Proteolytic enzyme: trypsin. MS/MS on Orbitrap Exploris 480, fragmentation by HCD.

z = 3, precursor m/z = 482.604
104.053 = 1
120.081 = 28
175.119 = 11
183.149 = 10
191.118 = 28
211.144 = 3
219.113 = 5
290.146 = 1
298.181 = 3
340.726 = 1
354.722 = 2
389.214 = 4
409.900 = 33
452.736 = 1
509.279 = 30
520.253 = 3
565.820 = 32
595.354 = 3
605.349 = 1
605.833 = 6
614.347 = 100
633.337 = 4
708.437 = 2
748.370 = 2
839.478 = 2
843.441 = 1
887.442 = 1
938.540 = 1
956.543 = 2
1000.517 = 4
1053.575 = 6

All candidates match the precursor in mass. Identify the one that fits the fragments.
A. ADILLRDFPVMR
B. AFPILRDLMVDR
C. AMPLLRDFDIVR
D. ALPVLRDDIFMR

Answer: B
Ion types: b and y; matched: 1 for A, 11 for B, 1 for C and 1 for D.

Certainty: 99%
Ions assigned: immonium M (104.053); immonium F (120.081); y1+ (175.119); int PI-CO (183.149); a2+ (191.118); int PI (211.144); b2+ (219.113); y2+ (290.146); y3+ (389.214); y10+++ (409.900); y7++ (452.736); y8++ (509.279); y4+ (520.253); y9++ (565.820); int PILRD (595.354); y10-NH3++ (605.833); y10++ (614.347); y5+ (633.337); int PILRDL (708.437); y6+ (748.370); y7-NH3+ (887.442); y8-NH3+ (1000.517)